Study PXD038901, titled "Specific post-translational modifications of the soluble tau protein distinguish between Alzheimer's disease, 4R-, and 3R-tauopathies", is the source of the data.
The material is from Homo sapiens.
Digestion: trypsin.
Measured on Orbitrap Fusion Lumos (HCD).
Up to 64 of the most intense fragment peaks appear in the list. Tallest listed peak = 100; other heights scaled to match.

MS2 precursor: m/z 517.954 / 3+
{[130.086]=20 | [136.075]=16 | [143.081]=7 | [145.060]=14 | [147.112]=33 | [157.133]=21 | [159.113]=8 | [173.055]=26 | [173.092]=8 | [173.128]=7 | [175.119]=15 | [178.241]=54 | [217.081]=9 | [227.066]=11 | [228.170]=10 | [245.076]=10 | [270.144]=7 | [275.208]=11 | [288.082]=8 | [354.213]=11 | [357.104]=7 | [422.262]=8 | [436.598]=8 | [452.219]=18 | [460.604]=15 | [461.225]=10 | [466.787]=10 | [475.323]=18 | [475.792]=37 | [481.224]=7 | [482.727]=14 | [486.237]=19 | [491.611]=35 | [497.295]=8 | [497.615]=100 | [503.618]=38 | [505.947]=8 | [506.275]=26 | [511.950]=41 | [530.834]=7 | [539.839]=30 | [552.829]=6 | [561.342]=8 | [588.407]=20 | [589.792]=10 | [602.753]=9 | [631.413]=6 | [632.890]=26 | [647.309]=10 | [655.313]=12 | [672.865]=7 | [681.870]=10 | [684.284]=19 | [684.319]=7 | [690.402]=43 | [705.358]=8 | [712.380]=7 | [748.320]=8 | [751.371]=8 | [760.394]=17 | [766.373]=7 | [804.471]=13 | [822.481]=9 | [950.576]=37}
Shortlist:
1. (carb)-EDSVKPGAHLTVKK	high
Mods: carbamylation on the N-terminus
Elemental formula: C67H114N20O22
Calculated monoisotopic mass: 1550.8417 Da
Bond coverage: 9 of 13
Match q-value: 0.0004
Organism: Homo sapiens
Precursor neutral mass: 1550.840 Da
Residues the ladder does not order: S3-V4, P6-H9
Matched peaks:
y1-17: 130.086
a1: 145.060
y1: 147.112
b1: 173.055
y2: 275.208
b2: 288.082
internal KPGA: 354.213
b3-18: 357.104
y12^3: 422.262
y13^3: 460.604
y9-18^2: 466.787
y4: 475.323
y9^2: 475.792
b9^2: 482.727
prec-18^3: 511.950
y10-18^2: 530.834
y10^2: 539.839
y5: 588.407
b11^2: 589.792
y12^2: 632.890
y13^2: 690.402
y9: 950.576